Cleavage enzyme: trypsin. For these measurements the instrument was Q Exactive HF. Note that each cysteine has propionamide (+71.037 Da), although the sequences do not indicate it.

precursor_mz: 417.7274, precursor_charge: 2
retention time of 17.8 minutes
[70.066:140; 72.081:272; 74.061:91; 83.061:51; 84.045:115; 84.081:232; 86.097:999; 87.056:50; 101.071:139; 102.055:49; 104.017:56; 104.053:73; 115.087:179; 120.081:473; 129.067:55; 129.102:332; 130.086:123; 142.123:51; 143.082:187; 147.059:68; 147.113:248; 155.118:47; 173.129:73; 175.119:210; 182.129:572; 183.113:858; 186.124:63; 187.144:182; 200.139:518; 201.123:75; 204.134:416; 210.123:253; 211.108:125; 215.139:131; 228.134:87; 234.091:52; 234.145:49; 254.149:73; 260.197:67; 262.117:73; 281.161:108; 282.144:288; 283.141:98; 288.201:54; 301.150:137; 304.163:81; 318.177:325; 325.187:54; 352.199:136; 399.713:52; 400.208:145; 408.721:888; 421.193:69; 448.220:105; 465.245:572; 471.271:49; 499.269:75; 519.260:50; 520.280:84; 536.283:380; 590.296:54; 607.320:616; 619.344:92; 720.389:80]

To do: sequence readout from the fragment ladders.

The precursor has m/z 417.7274 and charge 2+, which gives a neutral mass of 833.440 Da.

y series, reading in from the C-terminus, initial value water plus a proton (19.018):
y1 147.113: +128.095 = K
y2 204.134: +57.021 = G
y3 318.177: +114.043 = N
y4 465.245: +147.068 = F
y5 536.283: +71.038 = A
y6 607.320: +71.037 = A
Subtract the last y ion from the whole peptide (MH+): 227.13 = perhaps A + R, or L/I + N, or Q + V (order unknown)

That gives [227.13 Da]AAFNGK; these steps do not settle the rest.

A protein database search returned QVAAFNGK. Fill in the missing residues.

227.13 = QV (calculated 227.127)
Calculated mass 833.440 Da; observed 833.440 Da.

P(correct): 99%
Assigned peaks: 147.113 -> y1, 204.134 -> y2, 318.177 -> y3, 465.245 -> y4, 536.283 -> y5, 607.320 -> y6, 304.163 -> y6(2+), 228.134 -> b2, 129.102 -> y1-18, 130.086 -> y1-17, 186.124 -> y2-18, 301.150 -> y3-17, 448.220 -> y4-17, 519.260 -> y5-17, 590.296 -> y6-17, 210.123 -> b2-18, 211.108 -> b2-17, 281.161 -> b3-18, 282.144 -> b3-17, 352.199 -> b4-18, 499.269 -> b5-18, 101.071 -> a1, 200.139 -> a2, 408.721 -> parent-18(2+), 115.087 -> int AA-28, 143.082 -> int AA, 262.117 -> int FN, 72.081 -> imm V, 84.045 -> imm Q-17, 84.081 -> imm K-17, 87.056 -> imm N, 120.081 -> imm F